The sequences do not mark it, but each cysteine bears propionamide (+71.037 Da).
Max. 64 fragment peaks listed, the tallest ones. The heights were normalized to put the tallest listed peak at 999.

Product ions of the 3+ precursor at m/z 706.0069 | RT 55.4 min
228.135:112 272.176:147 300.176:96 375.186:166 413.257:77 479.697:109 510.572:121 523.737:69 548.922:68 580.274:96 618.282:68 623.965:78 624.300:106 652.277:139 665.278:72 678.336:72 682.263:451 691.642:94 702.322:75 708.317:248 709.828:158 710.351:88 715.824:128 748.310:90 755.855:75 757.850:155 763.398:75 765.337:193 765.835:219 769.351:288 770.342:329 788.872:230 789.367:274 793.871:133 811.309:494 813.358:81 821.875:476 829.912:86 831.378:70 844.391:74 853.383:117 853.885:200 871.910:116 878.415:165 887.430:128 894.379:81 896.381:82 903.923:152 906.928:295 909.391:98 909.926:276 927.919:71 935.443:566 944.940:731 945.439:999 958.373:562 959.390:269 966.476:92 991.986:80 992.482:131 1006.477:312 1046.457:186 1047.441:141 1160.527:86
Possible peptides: {"NIDDGTSDRPYSHALVAGID": "strong, 90%"}
Chemical formula: C89H138N26O34 | Bonds covered: 9 of 19 | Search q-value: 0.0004 | Taxon: Homo sapiens | Specificity: one end was not made by the enzyme
Peak assignments: b(2) 228.135 | y(4) 375.186 | b(12)-H2O^2 652.277 | b(14)^2 765.337 | b(14)^2 isotope 765.835 | b(15)-NH3^2 813.358 | b(15)^2 821.875 | y(16)^2 829.912 | y(17)-H2O^2 878.415 | y(17)^2 887.430 | b(17)^2 906.928 | b(18)^2 935.443 | y(18)^2 944.940 | y(18)^2 isotope 945.439 | b(19)^2 991.986 | y(19)-H2O^2 992.482

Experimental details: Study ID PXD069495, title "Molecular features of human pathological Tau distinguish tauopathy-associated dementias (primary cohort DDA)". Source species: Homo sapiens. Sample details: material: cerebral cortex; clinical group: chronic traumatic encephalopathy; extract: sarkosyl-insoluble fraction. Enzyme: trypsin. The peptides were measured on timsTOF Pro.